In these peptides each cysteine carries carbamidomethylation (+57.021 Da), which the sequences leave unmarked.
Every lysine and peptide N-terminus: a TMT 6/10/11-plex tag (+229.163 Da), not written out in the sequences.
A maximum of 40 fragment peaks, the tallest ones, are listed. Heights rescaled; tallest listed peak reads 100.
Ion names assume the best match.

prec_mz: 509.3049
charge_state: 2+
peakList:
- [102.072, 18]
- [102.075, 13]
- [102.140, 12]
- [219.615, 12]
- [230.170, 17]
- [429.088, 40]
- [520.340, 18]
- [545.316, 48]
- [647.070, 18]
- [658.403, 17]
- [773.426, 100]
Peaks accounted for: b3 +SID = 545.316; b4 +L = 658.403; b5 +D = 773.426; cleaved tag = 230.170
Likeliest peptide: SIDLDLL [90%]
Modified residues: only the fixed ones; Formula: C43[13C]4H81N8[15N]O15; Calculated mass: 1016.5957 Da; Intensity explained: 58%; Backbone bonds with an ion: 3 of 6; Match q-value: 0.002; Organism: Rattus norvegicus

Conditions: Sample organism: Rattus norvegicus. The sample: strain: INS-1E; material: cell lysate; medium: Krebs-Ringer bicarbonate HEPES buffer; multiplexed conditions: high glucose 16.7 mM and low glucose 2.5 mM at 5, 30 and 60 min. Protein digestion was performed with trypsin. Recorded on LTQ Orbitrap Elite.